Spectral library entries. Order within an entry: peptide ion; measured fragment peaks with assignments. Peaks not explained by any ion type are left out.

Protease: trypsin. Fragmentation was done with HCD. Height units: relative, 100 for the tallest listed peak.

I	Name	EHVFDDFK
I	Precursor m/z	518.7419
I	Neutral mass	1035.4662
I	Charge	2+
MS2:
110.0715 [47] H immonium
120.0810 [48] F immonium
129.1024 [50] y(1)-18
130.0865 [35] y(1)-17
147.1130 [53] y(1)
209.1397 [9] int. HV-28
219.1497 [9] int. VF-28
237.1349 [11] int. HV
239.1143 [10] a(2)
247.1452 [5] int. VF
249.0986 [100] b(2)-18
267.1093 [75] b(2)
276.1710 [7] y(2)-18
294.1817 [72] y(2)
348.1674 [26] b(3)-18
366.1774 [28] b(3)
378.1304 [22] int. FDD
409.2094 [14] y(3)
454.2204 [9] y(7)(2+)
477.1987 [11] int. VFDD
509.7356 [6] parent-18(2+)
524.2361 [13] y(4)
610.2631 [7] b(5)-18
671.3045 [32] y(5)
725.2917 [12] b(6)-18
743.3027 [7] b(6)
770.3729 [35] y(6)
ID confidence: very strong, 99%

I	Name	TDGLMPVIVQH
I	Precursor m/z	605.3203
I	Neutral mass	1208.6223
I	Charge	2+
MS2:
104.0528 [15] M immonium
110.0713 [9] H immonium
156.0770 [42] y(1)
169.1338 [12] int. PV-28
189.0875 [14] a(2)
197.1285 [29] int. PV
213.1596 [6] int. VI
217.0820 [39] b(2)
266.1245 [13] y(2)-18
267.1087 [29] y(2)-17
274.1035 [100] b(3)
284.1361 [17] y(2)
286.1395 [10] int. DGL
310.2126 [39] int. PVI
328.1693 [7] int. MPV
341.2182 [5] int. IVQ
346.7081 [6] y(6)(2+)
359.1927 [49] a(4)
383.2040 [29] y(3)
387.1874 [22] b(4)
409.2812 [20] int. PVIV
441.2530 [8] int. LMPV
496.2870 [17] y(4)
500.2178 [7] b(5)-18
537.3395 [16] int. PVIVQ
692.4087 [60] y(6)
823.4522 [13] y(7)
ID confidence: very strong, 99%

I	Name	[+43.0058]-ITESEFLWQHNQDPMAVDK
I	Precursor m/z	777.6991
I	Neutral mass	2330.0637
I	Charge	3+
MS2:
101.0712 [10] Q immonium
102.0550 [10] E immonium
104.0530 [14] M immonium
110.0714 [35] H immonium
120.0809 [32] F immonium
129.1024 [100] a(1)
130.0864 [13] y(1)-17
143.1179 [9] int. AV-28
147.1129 [22] y(1)
157.0974 [27] b(1)
159.0920 [26] W immonium
171.1131 [7] int. AV
203.1031 [8] int. TE-28
217.0825 [6] int. ES
231.0981 [11] int. TE
240.1345 [13] b(2)-18
258.1451 [10] b(2)
262.1400 [23] y(2)
361.2094 [11] y(3)
364.1507 [9] int. SEF
369.1774 [9] b(3)-18
432.2464 [13] y(4)
495.1946 [9] int. HNQD
577.7681 [9] y(10)(2+)
660.3390 [41] y(6)
734.8341 [8] y(12)(2+)
1017.4681 [11] y(9)
1154.5245 [13] y(10)
ID confidence: strong, 90%

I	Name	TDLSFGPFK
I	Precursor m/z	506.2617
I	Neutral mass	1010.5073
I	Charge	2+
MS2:
120.0808 [100] F immonium
129.1022 [26] y(1)-18
130.0861 [22] y(1)-17
147.1128 [29] y(1)
155.0815 [12] int. GP
173.1285 [13] int. LS-28
189.0870 [37] a(2)
201.1233 [20] int. LS
217.0820 [49] b(2)
217.1342 [17] int. PF-28
229.1183 [12] int. DL
245.1263 [18] int. PF
391.2340 [34] y(3)
448.2558 [43] y(4)
595.3245 [37] y(5)
682.3558 [61] y(6)
795.4404 [38] y(7)
910.4686 [17] y(8)
ID confidence: very strong, 99%

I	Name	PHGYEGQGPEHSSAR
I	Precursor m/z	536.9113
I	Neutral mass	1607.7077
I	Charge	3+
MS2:
110.0714 [100] H immonium
136.0758 [12] Y immonium
175.1191 [17] y(1)
186.0878 [8] int. GQ
193.0974 [31] int. GY-28
195.0878 [15] int. HG
207.1242 [26] a(2)
221.0924 [16] int. GY
235.1193 [76] b(2)
279.1435 [31] y(5)(2+)
333.1884 [13] y(3)
392.1915 [22] y(7)(2+)
420.2207 [56] y(4)
420.7019 [33] y(8)(2+)
476.2185 [11] y(9)-17(2+)
504.5594 [67] y(14)(3+)
513.2417 [17] y(10)(2+)
557.2797 [51] y(5)
568.7584 [10] y(11)-18(2+)
577.7635 [11] y(11)(2+)
659.2955 [12] y(12)(2+)
668.3127 [8] y(6)-18
678.7998 [8] y(13)-18(2+)
679.2955 [9] y(13)-17(2+)
686.3227 [18] y(6)
687.8059 [38] y(13)(2+)
756.3351 [14] y(14)(2+)
783.3754 [32] y(7)
826.3495 [9] b(8)
840.3965 [52] y(8)
1025.4751 [22] y(10)
1154.5209 [9] y(11)
ID confidence: very strong, 99%